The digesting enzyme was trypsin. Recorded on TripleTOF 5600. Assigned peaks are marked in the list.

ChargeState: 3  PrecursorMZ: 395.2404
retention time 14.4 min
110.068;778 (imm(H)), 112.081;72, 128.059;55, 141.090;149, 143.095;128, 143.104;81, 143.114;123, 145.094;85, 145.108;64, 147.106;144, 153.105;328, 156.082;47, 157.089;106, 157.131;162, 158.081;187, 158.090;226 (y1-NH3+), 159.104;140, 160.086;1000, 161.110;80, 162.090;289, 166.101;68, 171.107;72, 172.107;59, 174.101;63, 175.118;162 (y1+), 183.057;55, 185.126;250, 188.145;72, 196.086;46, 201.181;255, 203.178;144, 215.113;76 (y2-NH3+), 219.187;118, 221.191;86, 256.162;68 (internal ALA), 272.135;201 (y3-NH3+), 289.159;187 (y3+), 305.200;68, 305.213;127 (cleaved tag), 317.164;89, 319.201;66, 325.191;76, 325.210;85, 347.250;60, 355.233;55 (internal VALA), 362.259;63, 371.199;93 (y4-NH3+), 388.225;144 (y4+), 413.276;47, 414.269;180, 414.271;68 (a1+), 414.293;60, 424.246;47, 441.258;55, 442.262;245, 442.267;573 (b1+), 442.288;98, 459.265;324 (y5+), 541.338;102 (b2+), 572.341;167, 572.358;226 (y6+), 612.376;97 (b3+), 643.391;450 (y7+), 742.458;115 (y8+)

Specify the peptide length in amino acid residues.
Peptide length = 9 residues.

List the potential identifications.
(itraq8)-HVALAVGGR (highly likely, 90%)

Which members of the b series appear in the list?
b1, b2 and b3.